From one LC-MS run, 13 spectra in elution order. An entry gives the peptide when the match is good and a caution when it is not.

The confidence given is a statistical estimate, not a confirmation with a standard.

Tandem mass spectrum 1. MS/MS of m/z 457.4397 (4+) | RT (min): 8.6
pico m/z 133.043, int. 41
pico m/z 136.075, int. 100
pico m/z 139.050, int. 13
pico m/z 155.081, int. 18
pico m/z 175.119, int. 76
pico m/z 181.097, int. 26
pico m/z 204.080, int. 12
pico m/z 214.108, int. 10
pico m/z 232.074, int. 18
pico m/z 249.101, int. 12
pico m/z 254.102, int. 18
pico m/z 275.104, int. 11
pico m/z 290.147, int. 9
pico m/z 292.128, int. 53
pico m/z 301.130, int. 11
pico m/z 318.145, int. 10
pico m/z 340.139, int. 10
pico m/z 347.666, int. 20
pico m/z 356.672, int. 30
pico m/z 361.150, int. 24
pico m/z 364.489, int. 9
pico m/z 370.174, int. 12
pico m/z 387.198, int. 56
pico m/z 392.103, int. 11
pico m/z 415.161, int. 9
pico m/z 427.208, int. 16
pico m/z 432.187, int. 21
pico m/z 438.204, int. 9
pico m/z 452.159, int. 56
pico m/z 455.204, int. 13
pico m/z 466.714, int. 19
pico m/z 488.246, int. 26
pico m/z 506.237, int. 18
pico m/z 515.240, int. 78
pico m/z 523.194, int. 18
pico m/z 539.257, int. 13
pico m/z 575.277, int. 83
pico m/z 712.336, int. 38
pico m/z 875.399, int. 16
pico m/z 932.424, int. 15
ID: YQC[Carbamidomethyl]AC[Carbamidomethyl]NPGYHSTPDR via the M+1 peak
Assignment confidence: firm
Species: Homo sapiens; Order not fixed by the main ion series: Y1-Q2, C5-N6
Fragment matches:
  133.043 C(cam) immonium
  136.075 Y immonium
  155.081 internal-PG
  175.119 y1
  204.080 internal-C[Carbamidomethyl]A-CO
  232.074 internal-C[Carbamidomethyl]A
  275.104 b2-NH3
  290.147 y2
  292.128 b2
  301.130 internal-YH
  318.145 internal-PGY
  347.666 y6-H2O++
  356.672 y6++
  370.174 y3-NH3
  387.198 y3
  392.103 internal-C[Carbamidomethyl]AC[Carbamidomethyl]
  432.187 internal-NPGY
  438.204 y7++
  452.159 b3
  455.204 internal-PGYH
  466.714 y8++
  488.246 y4
  506.237 y9-H2O++
  515.240 y9++
  523.194 b4
  575.277 y5
  712.336 y6
  875.399 y7
  932.424 y8

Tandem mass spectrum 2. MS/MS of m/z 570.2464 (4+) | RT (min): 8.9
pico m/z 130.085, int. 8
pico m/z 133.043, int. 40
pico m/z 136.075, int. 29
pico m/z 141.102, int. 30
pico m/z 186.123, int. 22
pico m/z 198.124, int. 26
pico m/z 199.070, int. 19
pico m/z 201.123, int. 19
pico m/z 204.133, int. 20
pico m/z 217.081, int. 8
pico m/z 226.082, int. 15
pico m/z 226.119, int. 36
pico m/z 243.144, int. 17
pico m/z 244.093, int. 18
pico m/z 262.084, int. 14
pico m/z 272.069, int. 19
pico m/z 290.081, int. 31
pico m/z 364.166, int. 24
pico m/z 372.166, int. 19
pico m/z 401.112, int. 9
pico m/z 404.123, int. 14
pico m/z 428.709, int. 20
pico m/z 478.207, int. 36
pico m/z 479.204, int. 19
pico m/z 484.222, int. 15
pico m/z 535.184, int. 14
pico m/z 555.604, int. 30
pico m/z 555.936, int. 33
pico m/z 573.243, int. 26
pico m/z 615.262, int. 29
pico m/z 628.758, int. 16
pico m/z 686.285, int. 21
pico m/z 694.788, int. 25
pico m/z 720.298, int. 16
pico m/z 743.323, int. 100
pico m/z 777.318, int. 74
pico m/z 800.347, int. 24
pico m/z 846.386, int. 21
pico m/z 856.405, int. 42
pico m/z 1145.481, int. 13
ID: [Carbamidomethyl]-GKTGC[Carbamidomethyl]TDINEC[Carbamidomethyl]EIGAHNC[Carbamidomethyl]GK
Assignment confidence: fair
Not ruled out: GK[Carbamidomethyl]TGC[Carbamidomethyl]TDINEC[Carbamidomethyl]EIGAHNC[Carbamidomethyl]GK (speculative)
Fragment matches, taking the likeliest candidate:
  130.085 y1-NH3
  133.043 C(cam) immonium
  186.123 y2-H2O
  199.070 internal-TD-H2O
  204.133 y2
  217.081 internal-TD
  226.082 internal-NE-H2O
  226.119 b2-NH3
  243.144 b2
  244.093 internal-NE
  262.084 internal-C[Carbamidomethyl]T
  272.069 internal-EC[Carbamidomethyl]-H2O
  290.081 internal-EC[Carbamidomethyl]
  364.166 y3
  372.166 y7++
  404.123 internal-NEC[Carbamidomethyl]
  428.709 y8++
  478.207 y4
  484.222 y9-H2O++
  573.243 y10++
  615.262 y5
  628.758 y11-H2O++
  694.788 y12++
  743.323 y7
  777.318 b7
  856.405 y8
  1145.481 y10

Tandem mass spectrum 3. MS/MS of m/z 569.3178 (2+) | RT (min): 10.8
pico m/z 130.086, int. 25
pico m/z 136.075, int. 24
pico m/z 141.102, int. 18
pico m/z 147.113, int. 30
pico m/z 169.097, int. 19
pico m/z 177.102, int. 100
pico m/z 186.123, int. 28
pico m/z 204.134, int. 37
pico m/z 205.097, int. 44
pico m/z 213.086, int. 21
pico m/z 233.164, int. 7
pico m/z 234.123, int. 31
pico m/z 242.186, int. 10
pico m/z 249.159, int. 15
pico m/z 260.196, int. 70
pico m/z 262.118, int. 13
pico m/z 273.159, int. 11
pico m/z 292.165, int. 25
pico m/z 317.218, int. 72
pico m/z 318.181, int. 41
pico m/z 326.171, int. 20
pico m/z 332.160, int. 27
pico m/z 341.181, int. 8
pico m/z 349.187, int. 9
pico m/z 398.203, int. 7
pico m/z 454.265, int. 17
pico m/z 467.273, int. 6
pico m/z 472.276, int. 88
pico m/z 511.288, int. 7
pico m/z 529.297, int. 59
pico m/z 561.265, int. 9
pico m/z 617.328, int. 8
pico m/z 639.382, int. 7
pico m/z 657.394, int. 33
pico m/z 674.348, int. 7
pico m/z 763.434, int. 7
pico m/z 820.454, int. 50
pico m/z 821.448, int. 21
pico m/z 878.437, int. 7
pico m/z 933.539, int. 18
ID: GFIYK[Carbamidomethyl]PDLK
Assignment confidence: tentative
Not ruled out: GFIYKPD[Carbamidomethyl]LK (speculative)
Fragment matches, taking the likeliest candidate:
  130.086 y1-NH3
  136.075 Y immonium
  147.113 y1
  177.102 a2
  205.097 b2
  213.086 internal-PD
  242.186 y2-H2O
  260.196 y2
  318.181 b3
  326.171 internal-PDL
  349.187 internal-YK[Carbamidomethyl]
  398.203 internal-K[Carbamidomethyl]PD
  454.265 y4-H2O
  467.273 y7++
  472.276 y4
  511.288 internal-K[Carbamidomethyl]PDL
  561.265 internal-YK[Carbamidomethyl]PD
  639.382 y5-H2O
  657.394 y5
  820.454 y6
  878.437 b7
  933.539 y7

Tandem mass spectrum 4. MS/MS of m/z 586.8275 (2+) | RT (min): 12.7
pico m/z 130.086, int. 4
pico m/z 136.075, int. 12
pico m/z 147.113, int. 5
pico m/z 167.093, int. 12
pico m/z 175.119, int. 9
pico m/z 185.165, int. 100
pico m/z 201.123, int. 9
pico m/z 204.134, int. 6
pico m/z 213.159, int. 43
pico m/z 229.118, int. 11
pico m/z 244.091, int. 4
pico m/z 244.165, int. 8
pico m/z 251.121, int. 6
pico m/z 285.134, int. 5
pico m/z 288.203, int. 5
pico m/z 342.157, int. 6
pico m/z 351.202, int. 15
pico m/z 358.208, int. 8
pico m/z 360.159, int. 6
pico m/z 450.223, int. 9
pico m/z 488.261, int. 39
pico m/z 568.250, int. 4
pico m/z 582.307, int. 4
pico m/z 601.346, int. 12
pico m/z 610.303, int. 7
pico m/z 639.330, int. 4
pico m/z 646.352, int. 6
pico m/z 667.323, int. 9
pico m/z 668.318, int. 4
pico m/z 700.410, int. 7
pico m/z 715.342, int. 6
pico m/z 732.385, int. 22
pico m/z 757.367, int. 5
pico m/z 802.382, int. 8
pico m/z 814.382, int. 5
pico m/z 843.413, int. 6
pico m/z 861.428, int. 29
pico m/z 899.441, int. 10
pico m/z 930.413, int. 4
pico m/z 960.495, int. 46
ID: VIVEMIHFK[Carbamidomethyl]
Assignment confidence: tentative
Not ruled out: VIVEMIH[Carbamidomethyl]FK (speculative)
Fragment matches, taking the likeliest candidate:
  185.165 a2
  201.123 internal-VE-CO
  204.134 y1
  213.159 b2
  229.118 internal-VE
  285.134 internal-HF
  351.202 y2
  360.159 internal-VEM
  488.261 y3
  601.346 y4
  732.385 y5
  843.413 y6-H2O
  861.428 y6
  960.495 y7

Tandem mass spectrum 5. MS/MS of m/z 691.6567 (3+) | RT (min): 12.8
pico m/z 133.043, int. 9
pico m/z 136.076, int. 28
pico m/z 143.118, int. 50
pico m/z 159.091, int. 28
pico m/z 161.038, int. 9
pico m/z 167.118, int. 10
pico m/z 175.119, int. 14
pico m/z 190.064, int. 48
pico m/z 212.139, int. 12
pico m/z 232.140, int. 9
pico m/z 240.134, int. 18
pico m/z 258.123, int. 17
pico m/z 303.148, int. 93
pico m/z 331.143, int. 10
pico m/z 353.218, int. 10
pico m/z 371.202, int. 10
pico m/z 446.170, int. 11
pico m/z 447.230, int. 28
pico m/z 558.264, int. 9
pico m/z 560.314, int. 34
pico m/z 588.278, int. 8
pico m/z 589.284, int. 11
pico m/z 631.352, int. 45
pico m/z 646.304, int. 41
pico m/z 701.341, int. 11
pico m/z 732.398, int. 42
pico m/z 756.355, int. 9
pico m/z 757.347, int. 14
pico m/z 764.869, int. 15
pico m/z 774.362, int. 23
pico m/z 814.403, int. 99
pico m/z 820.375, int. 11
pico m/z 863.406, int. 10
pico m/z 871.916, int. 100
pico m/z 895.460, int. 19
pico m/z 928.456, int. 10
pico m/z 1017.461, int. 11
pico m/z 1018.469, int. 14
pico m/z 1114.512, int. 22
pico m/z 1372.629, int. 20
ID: [Carbamidomethyl]-C[Carbamidomethyl]IDVRPGYC[Carbamidomethyl]YTALTNGR
Assignment confidence: fair
Fragment matches:
  133.043 C(cam) immonium
  136.076 Y immonium
  175.119 y1
  190.064 a1
  232.140 y2
  303.148 a2
  331.143 b2
  371.202 internal-DVR
  446.170 b3
  447.230 y4
  560.314 y5
  631.352 y6
  701.341 b5
  732.398 y7
  756.355 y13-NH3++
  764.869 y13++
  814.403 y14++
  863.406 y15-NH3++
  871.916 y15++
  895.460 y8
  928.456 y16++
  1018.469 b8
  1372.629 y12

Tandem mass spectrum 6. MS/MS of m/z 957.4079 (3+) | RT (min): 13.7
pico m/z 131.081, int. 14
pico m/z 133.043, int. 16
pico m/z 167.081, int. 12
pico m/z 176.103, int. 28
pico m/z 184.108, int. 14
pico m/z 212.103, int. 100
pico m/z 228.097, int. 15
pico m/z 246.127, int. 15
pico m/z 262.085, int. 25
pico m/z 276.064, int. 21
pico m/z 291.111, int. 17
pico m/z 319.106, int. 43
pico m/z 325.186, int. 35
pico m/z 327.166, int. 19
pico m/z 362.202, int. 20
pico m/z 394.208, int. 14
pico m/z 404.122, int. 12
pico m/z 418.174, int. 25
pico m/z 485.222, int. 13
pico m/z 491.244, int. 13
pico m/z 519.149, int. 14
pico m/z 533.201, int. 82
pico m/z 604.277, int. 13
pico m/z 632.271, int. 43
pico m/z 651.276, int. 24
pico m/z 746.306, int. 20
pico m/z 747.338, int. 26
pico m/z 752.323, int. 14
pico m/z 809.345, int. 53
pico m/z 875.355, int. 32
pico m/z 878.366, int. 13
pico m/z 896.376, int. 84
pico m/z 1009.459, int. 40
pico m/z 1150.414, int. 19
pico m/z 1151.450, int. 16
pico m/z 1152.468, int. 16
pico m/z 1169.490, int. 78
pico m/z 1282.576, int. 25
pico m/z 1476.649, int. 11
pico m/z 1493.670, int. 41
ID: [Carbamidomethyl]-TC[Carbamidomethyl]VDVNEC[Carbamidomethyl]DLNPNIC[Carbamidomethyl]LSGTC[Carbamidomethyl]ENTK
Assignment confidence: fair
Fragment matches:
  131.081 a1
  133.043 C(cam) immonium
  184.108 internal-NP-CO
  212.103 internal-NP
  246.127 y4++
  262.085 internal-TC[Carbamidomethyl]
  276.064 internal-C[Carbamidomethyl]D
  291.111 a2
  319.106 b2
  325.186 internal-LNP
  362.202 y3
  404.122 internal-NEC[Carbamidomethyl]
  418.174 b3
  491.244 y4
  519.149 internal-NEC[Carbamidomethyl]D
  533.201 b4
  604.277 a5
  632.271 b5
  651.276 y5
  746.306 b6
  747.338 y13++
  752.323 y6
  809.345 y7
  875.355 b7
  878.366 y8-H2O
  896.376 y8
  1009.459 y9
  1150.414 b9
  1152.468 y10-NH3
  1169.490 y10
  1282.576 y11
  1476.649 y13-NH3
  1493.670 y13

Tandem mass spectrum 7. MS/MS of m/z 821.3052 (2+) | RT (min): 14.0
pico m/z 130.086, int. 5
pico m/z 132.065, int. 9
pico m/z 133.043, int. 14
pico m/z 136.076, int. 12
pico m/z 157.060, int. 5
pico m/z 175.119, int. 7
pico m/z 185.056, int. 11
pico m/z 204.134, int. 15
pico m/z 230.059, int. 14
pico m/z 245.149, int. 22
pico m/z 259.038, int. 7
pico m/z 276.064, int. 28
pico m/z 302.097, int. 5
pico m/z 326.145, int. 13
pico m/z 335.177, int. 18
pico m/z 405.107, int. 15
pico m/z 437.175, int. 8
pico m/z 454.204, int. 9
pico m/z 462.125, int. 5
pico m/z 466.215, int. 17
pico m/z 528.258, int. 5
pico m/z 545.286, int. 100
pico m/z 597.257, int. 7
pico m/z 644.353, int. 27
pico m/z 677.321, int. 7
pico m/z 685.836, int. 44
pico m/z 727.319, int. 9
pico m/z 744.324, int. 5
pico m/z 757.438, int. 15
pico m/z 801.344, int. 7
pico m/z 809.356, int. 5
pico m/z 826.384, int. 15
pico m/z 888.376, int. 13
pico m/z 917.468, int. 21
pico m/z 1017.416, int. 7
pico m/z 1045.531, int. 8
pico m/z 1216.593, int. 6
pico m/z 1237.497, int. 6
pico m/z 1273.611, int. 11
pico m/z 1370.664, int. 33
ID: C[Carbamidomethyl]DEGYESGFMMMK[Carbamidomethyl]
Assignment confidence: tentative
Not ruled out: C[Carbamidomethyl]DEGYESGFMMM[Carbamidomethyl]K (speculative)
Fragment matches, taking the likeliest candidate:
  133.043 a1
  136.076 Y immonium
  204.134 y1
  276.064 b2
  302.097 internal-DEG
  335.177 y2
  405.107 b3
  462.125 b4
  466.215 y3
  597.257 y4
  744.324 y5
  801.344 y6
  888.376 y7
  1017.416 y8
  1237.497 y10

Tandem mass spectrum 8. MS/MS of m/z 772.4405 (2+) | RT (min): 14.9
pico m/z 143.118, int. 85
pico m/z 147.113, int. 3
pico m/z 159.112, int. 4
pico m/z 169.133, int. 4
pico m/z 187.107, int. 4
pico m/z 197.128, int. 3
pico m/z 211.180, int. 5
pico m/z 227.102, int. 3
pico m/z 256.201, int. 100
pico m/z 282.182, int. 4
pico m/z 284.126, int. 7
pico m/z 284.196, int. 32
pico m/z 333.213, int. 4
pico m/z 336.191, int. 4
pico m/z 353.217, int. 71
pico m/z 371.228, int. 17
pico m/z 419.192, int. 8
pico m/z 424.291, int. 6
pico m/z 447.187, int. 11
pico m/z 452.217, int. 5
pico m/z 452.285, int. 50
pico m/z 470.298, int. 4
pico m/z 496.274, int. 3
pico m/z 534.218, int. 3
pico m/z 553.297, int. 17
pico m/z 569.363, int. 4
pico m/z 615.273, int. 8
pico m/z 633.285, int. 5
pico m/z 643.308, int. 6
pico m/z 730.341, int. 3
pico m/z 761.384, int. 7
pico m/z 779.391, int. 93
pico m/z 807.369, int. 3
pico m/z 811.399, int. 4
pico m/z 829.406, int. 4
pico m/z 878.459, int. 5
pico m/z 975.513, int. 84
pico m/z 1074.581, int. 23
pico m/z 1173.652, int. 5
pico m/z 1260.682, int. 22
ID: [Carbamidomethyl]-LLSVVPVPEGYSVK
Assignment confidence: fair
Fragment matches:
  143.118 a1
  147.113 y1
  159.112 internal-SV-CO
  169.133 internal-VP-CO
  187.107 internal-SV
  197.128 internal-VP
  227.102 internal-PE
  256.201 a2
  284.126 internal-PEG
  284.196 b2
  333.213 y3
  353.217 b3-H2O
  371.228 b3
  447.187 internal-PEGY
  452.285 b4-H2O
  470.298 b4
  496.274 y4
  534.218 internal-PEGYS
  553.297 y5
  569.363 b5
  633.285 internal-PEGYSV
  643.308 internal-PVPEGY
  761.384 y7-H2O
  779.391 y7
  878.459 y8
  975.513 y9
  1074.581 y10
  1173.652 y11
  1260.682 y12

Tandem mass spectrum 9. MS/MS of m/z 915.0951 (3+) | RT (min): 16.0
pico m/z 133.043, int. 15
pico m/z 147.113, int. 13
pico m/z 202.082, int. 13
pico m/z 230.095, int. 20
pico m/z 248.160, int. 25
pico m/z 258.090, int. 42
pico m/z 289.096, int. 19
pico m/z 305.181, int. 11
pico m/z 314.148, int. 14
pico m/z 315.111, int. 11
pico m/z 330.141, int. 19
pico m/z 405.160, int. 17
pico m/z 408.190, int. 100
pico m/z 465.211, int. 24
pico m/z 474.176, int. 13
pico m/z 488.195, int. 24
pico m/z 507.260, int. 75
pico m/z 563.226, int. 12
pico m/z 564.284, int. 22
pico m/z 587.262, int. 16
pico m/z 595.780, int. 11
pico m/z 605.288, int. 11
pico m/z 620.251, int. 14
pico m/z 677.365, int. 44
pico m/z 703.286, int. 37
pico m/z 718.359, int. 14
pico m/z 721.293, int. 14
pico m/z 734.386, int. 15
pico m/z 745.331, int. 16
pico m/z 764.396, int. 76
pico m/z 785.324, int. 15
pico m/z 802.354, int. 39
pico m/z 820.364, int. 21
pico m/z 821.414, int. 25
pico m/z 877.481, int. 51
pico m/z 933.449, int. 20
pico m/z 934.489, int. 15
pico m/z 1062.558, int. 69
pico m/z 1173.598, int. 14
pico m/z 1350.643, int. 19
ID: [Carbamidomethyl]-TGPC[Carbamidomethyl]FTVISNQMC[Carbamidomethyl]QGQLSGIVC[Carbamidomethyl]TK
Assignment confidence: tentative
Fragment matches:
  133.043 C(cam) immonium
  147.113 y1
  202.082 internal-SN
  230.095 internal-PC[Carbamidomethyl]-CO
  248.160 y2
  258.090 internal-PC[Carbamidomethyl]
  289.096 internal-C[Carbamidomethyl]Q
  314.148 internal-QGQ
  315.111 internal-GPC[Carbamidomethyl]
  330.141 internal-SNQ
  405.160 internal-PC[Carbamidomethyl]F
  408.190 y3
  474.176 internal-C[Carbamidomethyl]QGQ
  507.260 y4
  620.251 b5
  677.365 y6
  703.286 b6-H2O
  718.359 internal-PC[Carbamidomethyl]FTVI
  721.293 b6
  764.396 y7
  802.354 b7-H2O
  820.364 b7
  877.481 y8
  933.449 b8
  1062.558 y10
  1173.598 y11-NH3
  1350.643 y12

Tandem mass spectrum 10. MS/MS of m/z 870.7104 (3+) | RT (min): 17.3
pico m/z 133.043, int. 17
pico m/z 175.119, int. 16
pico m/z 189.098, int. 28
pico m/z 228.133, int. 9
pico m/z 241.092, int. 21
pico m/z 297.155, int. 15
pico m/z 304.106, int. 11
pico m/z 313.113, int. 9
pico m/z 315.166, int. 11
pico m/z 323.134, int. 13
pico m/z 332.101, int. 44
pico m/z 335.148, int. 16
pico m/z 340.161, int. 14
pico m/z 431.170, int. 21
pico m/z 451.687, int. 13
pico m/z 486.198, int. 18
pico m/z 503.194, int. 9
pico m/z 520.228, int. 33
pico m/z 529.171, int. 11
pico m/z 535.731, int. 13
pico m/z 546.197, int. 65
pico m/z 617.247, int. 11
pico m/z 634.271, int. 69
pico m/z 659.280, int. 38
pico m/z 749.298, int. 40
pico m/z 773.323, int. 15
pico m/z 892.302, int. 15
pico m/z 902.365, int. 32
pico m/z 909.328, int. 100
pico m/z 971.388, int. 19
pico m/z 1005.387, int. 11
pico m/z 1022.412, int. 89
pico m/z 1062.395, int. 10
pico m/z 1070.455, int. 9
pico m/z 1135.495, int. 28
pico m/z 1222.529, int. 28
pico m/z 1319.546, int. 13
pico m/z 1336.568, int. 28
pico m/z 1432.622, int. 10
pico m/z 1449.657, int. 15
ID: [Carbamidomethyl]-NC[Carbamidomethyl]VDINEC[Carbamidomethyl]VLNSLLC[Carbamidomethyl]DNGQC[Carbamidomethyl]R
Assignment confidence: good
Species: Homo sapiens; Order not fixed by the main ion series: N1-C2, G18-Q19
Fragment matches:
  133.043 C(cam) immonium
  175.119 y1
  228.133 internal-IN
  297.155 internal-LNS-H2O
  304.106 a2
  315.166 internal-LNS
  332.101 b2
  335.148 y2
  431.170 b3
  503.194 internal-NEC[Carbamidomethyl]V
  520.228 y4
  529.171 b4-NH3
  546.197 b4
  617.247 y5-NH3
  634.271 y5
  659.280 b5
  749.298 y6
  773.323 b6
  892.302 y7-NH3
  902.365 b7
  909.328 y7
  1005.387 y8-NH3
  1022.412 y8
  1062.395 b8
  1135.495 y9
  1222.529 y10
  1319.546 y11-NH3
  1336.568 y11
  1432.622 y12-NH3
  1449.657 y12

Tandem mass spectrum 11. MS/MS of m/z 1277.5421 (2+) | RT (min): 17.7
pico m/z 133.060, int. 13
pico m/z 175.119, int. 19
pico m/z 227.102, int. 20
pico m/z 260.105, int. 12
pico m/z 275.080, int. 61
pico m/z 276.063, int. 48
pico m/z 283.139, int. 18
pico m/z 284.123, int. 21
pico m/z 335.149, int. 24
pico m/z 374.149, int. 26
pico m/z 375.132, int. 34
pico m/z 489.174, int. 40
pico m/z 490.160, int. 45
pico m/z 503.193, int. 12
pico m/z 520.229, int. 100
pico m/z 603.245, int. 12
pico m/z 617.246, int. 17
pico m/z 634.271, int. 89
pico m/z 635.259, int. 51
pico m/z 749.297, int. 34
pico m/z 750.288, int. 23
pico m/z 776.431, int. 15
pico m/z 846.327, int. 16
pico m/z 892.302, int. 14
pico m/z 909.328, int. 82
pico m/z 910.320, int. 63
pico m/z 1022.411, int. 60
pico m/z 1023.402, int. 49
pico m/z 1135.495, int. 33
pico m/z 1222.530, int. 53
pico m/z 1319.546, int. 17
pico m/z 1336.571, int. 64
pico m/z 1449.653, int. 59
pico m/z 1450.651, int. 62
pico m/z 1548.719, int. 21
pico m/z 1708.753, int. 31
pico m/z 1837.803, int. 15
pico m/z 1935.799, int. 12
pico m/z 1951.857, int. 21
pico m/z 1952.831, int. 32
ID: N[Deamidated]C[Carbamidomethyl]VDINEC[Carbamidomethyl]VLNSLLC[Carbamidomethyl]DNGQC[Carbamidomethyl]R
Assignment confidence: fair
Not ruled out: NC[Carbamidomethyl]VDIN[Deamidated]EC[Carbamidomethyl]VLNSLLC[Carbamidomethyl]DNGQC[Carbamidomethyl]R (speculative)
Species: Homo sapiens
Fragment matches, taking the likeliest candidate:
  175.119 y1
  260.105 internal-C[Carbamidomethyl]V
  276.063 b2
  335.149 y2
  375.132 b3
  490.160 b4
  503.193 internal-NEC[Carbamidomethyl]V
  520.229 y4
  603.245 b5
  617.246 y5-NH3
  634.271 y5
  749.297 y6
  846.327 b7
  892.302 y7-NH3
  909.328 y7
  1022.411 y8
  1135.495 y9
  1222.530 y10
  1319.546 y11-NH3
  1336.571 y11
  1449.653 y12
  1450.651 y12 iso1
  1548.719 y13
  1708.753 y14
  1837.803 y15

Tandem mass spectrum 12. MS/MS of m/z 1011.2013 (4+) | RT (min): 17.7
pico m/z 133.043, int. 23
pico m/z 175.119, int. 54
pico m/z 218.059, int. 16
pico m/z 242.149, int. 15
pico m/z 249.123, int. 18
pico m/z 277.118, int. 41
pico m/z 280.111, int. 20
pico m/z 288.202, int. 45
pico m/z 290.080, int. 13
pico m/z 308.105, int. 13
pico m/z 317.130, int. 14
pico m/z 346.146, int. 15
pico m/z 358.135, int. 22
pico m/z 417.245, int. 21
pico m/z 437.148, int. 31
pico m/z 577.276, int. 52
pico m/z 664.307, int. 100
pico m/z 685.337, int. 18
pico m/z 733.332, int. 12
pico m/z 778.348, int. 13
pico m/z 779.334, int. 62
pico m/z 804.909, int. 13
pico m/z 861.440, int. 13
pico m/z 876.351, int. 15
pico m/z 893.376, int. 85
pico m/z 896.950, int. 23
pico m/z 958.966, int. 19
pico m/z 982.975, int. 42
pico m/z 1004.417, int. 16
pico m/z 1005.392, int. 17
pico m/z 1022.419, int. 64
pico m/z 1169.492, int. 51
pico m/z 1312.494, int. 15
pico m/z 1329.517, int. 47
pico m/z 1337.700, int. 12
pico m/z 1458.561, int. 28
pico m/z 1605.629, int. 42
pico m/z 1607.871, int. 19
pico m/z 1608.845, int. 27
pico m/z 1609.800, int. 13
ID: LSLQNTAEIQHC[Carbamidomethyl]LVNAGDVGC[Carbamidomethyl]GVFEC[Carbamidomethyl]FENN[Deamidated]SC[Carbamidomethyl]EIR
Assignment confidence: fair
Not ruled out: LSLQNTAEIQHC[Carbamidomethyl]LVNAGDVGC[Carbamidomethyl]GVFEC[Carbamidomethyl]FEN[Deamidated]NSC[Carbamidomethyl]EIR (speculative)
Species: Homo sapiens
Fragment matches, taking the likeliest candidate:
  133.043 C(cam) immonium
  175.119 y1
  218.059 internal-GC[Carbamidomethyl]
  242.149 internal-LQ
  249.123 internal-FE-CO
  277.118 internal-FE
  280.111 internal-C[Carbamidomethyl]F-CO
  288.202 y2
  290.080 internal-EC[Carbamidomethyl]
  308.105 internal-C[Carbamidomethyl]F
  317.130 internal-VGC[Carbamidomethyl]
  358.135 internal-NAGD
  417.245 y3
  437.148 internal-FEC[Carbamidomethyl]
  577.276 y4
  664.307 y5
  779.334 y6
  861.440 b15++
  876.351 y7-NH3
  893.376 y7
  896.950 b16++
  982.975 b18++
  1004.417 y8-H2O
  1005.392 y8-NH3
  1022.419 y8
  1169.492 y9
  1312.494 y10-NH3
  1329.517 y10
  1458.561 y11
  1605.629 y12

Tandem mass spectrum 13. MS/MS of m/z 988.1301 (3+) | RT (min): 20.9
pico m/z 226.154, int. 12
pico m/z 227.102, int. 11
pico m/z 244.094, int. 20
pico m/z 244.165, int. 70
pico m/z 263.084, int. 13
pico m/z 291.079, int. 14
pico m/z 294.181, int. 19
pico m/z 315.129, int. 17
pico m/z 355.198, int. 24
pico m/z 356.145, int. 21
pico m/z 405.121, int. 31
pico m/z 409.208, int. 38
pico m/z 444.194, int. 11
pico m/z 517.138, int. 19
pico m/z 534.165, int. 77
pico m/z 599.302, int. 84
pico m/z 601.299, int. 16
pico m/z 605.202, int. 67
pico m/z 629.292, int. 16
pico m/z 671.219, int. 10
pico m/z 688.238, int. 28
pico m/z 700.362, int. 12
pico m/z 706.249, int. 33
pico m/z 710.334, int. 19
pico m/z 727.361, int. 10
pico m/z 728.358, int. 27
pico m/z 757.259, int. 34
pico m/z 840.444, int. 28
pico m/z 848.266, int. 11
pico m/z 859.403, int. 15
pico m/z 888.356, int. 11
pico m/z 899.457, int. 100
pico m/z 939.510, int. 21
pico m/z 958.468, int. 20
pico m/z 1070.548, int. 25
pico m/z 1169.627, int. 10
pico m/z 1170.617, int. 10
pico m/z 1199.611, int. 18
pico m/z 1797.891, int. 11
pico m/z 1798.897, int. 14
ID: C[Pyro-carbamidomethyl]FNEATC[Carbamidomethyl]ISVPPVDGYVMVLQPEEPK
Assignment confidence: fair
Fragment matches:
  226.154 y2-H2O
  227.102 internal-PE
  244.094 internal-NE
  244.165 y2
  263.084 a2
  291.079 b2
  294.181 internal-VPP
  315.129 internal-NEA
  355.198 y3-H2O
  356.145 internal-PEE
  405.121 b3
  409.208 internal-PPVD
  517.138 b4-NH3
  534.165 b4
  599.302 y5
  605.202 b5
  629.292 internal-PPVDGY
  688.238 b6-H2O
  706.249 b6
  710.334 y6-NH3
  727.361 y6
  840.444 y7
  848.266 b7-H2O
  899.457 y16++
  939.510 y8
  1070.548 y9
  1169.627 y10
  1797.891 y16
  1798.897 y16 iso1

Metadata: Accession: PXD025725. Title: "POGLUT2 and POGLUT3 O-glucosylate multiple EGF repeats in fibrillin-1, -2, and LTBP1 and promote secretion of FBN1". Sample organism: Homo sapiens. The digest was prepared with trypsin. Setup: Q Exactive, HCD.